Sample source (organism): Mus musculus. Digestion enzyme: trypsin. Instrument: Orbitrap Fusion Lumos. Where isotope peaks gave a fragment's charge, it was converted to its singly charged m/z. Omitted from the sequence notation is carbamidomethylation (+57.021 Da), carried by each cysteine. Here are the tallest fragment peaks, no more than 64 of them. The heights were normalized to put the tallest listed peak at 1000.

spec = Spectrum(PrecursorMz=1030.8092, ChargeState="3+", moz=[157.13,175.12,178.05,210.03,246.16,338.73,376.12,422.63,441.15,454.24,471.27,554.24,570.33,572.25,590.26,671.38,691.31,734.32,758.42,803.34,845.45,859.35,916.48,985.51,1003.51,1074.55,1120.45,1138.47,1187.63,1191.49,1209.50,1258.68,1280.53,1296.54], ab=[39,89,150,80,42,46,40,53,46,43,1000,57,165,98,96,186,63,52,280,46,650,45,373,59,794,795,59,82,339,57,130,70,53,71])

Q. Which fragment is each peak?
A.
  175.12 y1 +R
  246.16 y2 +A
  471.27 y5 +PAG
  570.33 y6 +V
  671.38 y7 +T
  758.42 y8 +S
  845.45 y9 +S
  916.48 y10 +A
  1003.51 y11 +S
  1074.55 y12 +A
  1187.63 y13 +I
  1258.68 y14 +A
  376.12 b4
  590.26 b6 +TI
  691.31 b7 +T
  1138.47 b12
  1209.50 b13 +A
  1296.54 b14 +S
  454.24 y5-NH3
  985.51 y11-H2O
  572.25 b6-H2O
  1120.45 b12-H2O
  1191.49 b13-H2O

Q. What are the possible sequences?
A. AGCSTITDSSSAASTSSSSSAIASASSTVPAGAR - near certain, 99%

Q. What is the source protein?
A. E3 ubiquitin-protein ligase TRIP12 (Trip12, G5E870), residues 188 to 221.

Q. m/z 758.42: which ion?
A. The signal at m/z 758.42 corresponds to y8, namely the last 8 residues (STVPAGAR), charge 1+.

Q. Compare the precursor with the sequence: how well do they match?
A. Taking 1030.8091 as the calculated m/z, the error equals +0.1 ppm.